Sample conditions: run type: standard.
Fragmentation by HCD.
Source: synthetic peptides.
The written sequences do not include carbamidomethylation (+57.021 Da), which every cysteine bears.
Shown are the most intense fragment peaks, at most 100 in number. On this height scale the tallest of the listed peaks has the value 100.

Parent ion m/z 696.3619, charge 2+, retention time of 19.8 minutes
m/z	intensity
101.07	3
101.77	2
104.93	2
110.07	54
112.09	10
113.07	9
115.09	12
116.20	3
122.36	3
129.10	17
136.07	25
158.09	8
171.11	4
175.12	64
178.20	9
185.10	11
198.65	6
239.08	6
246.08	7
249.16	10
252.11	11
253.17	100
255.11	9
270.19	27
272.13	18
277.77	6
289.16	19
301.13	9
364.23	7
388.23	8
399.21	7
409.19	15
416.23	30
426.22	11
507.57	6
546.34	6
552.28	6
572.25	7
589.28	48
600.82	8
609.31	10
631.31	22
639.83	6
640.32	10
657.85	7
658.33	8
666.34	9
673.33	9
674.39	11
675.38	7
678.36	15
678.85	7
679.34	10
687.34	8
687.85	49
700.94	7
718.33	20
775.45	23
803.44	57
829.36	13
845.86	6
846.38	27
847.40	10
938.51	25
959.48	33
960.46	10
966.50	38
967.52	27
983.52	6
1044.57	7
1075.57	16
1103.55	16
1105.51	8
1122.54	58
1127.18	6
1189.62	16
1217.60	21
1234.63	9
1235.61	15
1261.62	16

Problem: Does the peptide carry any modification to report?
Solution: No modifications to list.

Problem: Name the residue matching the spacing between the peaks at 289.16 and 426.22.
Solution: Peak-to-peak difference 137.06; matches histidine (H), residue mass 137.06.

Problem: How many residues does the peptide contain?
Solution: It contains 10 residues.

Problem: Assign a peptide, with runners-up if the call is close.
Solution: IRYLQEYHNR
Conf.: 0.99

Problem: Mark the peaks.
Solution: [(253.17, "b2-NH3"), (175.12, "y1"), (1122.54, "y8"), (803.44, "b6"), (110.07, "imm H"), (687.85, "precursor-NH3++"), (589.28, "y4"), (966.50, "b7"), (959.48, "y7"), (416.23, "b3-NH3"), (270.19, "b2"), (846.38, "y6"), (136.07, "imm Y"), (938.51, "a7"), (775.45, "a6"), (631.31, "y9-NH3++"), (1217.60, "b9"), (718.33, "y5"), (289.16, "y2"), (272.13, "y2-NH3"), (1075.57, "a8"), (1103.55, "b8"), (1261.62, "y9-NH3"), (409.19, "y3-NH3"), (829.36, "y6-NH3"), (426.22, "y3"), (252.11, "internal HN"), (674.39, "b5"), (112.09, "imm R-NH3"), (609.31, "b9++"), (301.13, "internal YH"), (1105.51, "y8-NH3"), (158.09, "y1-NH3"), (572.25, "y4-NH3"), (546.34, "b4"), (552.28, "b8++"), (639.83, "y9++"), (101.07, "imm Q")]